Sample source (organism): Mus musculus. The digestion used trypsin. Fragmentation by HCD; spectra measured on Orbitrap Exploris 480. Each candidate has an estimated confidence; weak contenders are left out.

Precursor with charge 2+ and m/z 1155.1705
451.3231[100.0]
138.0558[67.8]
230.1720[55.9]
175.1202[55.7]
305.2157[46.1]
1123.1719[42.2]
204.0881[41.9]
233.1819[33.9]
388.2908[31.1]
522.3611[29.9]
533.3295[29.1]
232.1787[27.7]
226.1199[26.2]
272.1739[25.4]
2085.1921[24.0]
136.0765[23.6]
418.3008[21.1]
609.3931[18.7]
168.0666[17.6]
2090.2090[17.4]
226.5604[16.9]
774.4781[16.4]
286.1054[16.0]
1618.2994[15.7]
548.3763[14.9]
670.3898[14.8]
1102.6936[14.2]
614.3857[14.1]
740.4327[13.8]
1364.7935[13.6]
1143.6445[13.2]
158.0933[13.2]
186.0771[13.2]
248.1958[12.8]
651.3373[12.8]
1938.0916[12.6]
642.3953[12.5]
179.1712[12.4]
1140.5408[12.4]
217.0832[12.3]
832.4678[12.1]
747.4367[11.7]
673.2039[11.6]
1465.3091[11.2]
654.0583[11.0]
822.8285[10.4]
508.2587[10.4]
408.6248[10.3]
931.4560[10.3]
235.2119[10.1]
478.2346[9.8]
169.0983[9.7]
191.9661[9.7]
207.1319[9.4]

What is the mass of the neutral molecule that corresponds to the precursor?
Mass (neutral) 2308.326 Da, computed as (m/z − 1.00728) × 2.

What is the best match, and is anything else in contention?
[TMTpro]-LDHK[TMTpro]FDLM[Oxidation]YAK[TMTpro]
Confidence in the match: 99%
Lower-ranked matches: nothing close

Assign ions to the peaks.
451.3231: y1+
522.3611: y2+
832.4678: y4+
418.3008: b1+
533.3295: b2+
670.3898: b3+
1102.6936: b4+
1364.7935: b6+
1143.6445: y7-CH4SO+
642.3953: a3+
1123.1719: precursor-CH4SO++
136.0765: imm. Y
305.2157: whole tag

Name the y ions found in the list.
y1, y2 and y4.

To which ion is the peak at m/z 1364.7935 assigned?
m/z 1364.7935: b6+, the first 6 residues (LDHKFD), charge 1+.